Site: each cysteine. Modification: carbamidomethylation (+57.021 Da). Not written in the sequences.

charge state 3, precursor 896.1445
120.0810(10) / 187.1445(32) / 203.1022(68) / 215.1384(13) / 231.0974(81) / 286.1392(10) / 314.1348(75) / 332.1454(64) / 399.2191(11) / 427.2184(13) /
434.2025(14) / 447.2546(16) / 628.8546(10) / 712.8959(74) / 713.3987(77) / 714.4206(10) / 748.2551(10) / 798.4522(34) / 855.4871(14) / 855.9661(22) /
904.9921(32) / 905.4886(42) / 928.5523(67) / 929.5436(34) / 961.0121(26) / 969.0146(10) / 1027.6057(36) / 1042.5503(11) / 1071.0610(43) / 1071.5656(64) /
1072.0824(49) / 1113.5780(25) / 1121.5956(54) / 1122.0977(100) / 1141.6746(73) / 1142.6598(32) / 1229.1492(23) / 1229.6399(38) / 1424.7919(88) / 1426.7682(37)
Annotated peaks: 1141.6746: y10 | 628.8546: y11++ | 1424.7919: y13 | 712.8959: y13++ | 904.9921: y17++ | 969.0146: y18++ | 1042.5503: y19++ | 1071.0610: y20++ | 1121.5956: y21++ | 231.0974: b2 | 332.1454: b3 | 314.1348: b3-H2O | 427.2184: b4-H2O | 203.1022: a2 | 187.1445: int. TI-CO | 215.1384: int. TI | 286.1392: int. VDA | 434.2025: int. TGFQ | 120.0810: immonium F | 713.3987: y13++ isotope | 905.4886: y17++ isotope | 1071.5656: y20++ isotope | 1122.0977: y21++ isotope
Interpretation: TETITGFQVDAVPAN[Deamidated]GQTPIQRTIK [leaning] or TETITGFQVDAVPANGQ[Deamidated]TPIQRTIK [doubtful]
Positional isomers that this scan does not fully resolve.
Taxon: Homo sapiens

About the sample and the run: The sample derives from Homo sapiens. Recorded for this sample: method: Q Exactive, LC-MS/MS. The protein sample was treated with trypsin for digestion. Fragmented using HCD.